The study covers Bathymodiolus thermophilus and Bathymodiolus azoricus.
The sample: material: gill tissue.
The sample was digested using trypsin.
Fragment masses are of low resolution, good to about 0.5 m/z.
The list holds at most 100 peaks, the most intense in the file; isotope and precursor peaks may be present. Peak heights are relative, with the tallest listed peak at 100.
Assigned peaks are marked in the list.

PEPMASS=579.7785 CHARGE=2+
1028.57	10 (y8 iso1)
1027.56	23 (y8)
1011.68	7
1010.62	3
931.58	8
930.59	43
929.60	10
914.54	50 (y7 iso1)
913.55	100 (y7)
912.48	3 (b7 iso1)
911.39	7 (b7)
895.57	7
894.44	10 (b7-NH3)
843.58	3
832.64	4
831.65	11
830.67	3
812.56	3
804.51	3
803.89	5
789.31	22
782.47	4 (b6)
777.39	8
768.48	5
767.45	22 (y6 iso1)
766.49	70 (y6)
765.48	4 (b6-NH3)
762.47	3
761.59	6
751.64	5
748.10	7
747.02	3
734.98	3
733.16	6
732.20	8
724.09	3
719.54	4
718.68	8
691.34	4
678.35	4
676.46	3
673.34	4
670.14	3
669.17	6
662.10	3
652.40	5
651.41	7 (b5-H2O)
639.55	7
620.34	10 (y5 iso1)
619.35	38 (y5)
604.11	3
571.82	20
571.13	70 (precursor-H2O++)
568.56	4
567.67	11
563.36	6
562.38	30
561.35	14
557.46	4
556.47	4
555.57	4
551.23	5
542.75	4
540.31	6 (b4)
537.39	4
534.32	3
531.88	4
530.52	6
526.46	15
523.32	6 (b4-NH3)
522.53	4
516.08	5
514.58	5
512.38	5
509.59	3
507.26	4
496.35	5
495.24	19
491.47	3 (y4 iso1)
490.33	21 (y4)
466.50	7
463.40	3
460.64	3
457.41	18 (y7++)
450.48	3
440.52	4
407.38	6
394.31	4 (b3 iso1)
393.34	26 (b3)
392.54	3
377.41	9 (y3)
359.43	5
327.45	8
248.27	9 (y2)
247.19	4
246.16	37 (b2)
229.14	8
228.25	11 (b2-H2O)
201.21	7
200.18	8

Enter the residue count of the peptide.
Residue count: 9.

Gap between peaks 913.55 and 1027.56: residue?
The match is asparagine (N): gap 114.01, residue mass 114.04.

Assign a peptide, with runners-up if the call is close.
- MNFFELETK [very high, 99%]

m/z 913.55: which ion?
mz=913.55; ion=y7; description=the last 7 residues (FFELETK), charge 1+

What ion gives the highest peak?
m/z 913.55 represents y7, namely the last 7 residues (FFELETK), charge 1+.

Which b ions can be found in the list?
b2, b3, b4, b6 and b7.

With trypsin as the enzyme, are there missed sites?
No, none.